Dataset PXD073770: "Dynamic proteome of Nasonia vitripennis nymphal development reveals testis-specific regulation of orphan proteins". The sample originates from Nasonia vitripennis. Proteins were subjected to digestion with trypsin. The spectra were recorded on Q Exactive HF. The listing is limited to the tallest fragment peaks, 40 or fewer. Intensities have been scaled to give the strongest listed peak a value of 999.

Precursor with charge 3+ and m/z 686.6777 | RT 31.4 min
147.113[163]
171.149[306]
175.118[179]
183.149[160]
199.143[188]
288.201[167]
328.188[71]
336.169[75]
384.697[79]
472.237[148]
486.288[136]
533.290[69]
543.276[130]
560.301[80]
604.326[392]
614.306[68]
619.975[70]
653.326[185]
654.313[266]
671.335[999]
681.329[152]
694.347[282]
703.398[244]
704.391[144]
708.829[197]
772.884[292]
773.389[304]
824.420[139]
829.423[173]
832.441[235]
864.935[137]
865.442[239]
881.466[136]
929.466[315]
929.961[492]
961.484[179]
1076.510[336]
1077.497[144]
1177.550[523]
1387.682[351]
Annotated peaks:
b6	671.335
y10	1177.550
y5	604.326
y12	1387.682
y9	1076.510
y12++	694.347
b6-NH3	654.313
y6	703.398
y7	832.441
b6-H2O	653.326
y8	961.484
y1	147.113
b4	472.237
b8	881.466
b5	543.276
b7++	384.697
b6++	336.169
y4	533.290
Suggested sequence: KIDDAQPLTDEEVAEKEK, confident, 99%
Mods: none; Chemical formula: C87H144N22O35; Theoretical neutral mass: 2057.0164 Da; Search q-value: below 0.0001; Taxon: Nasonia vitripennis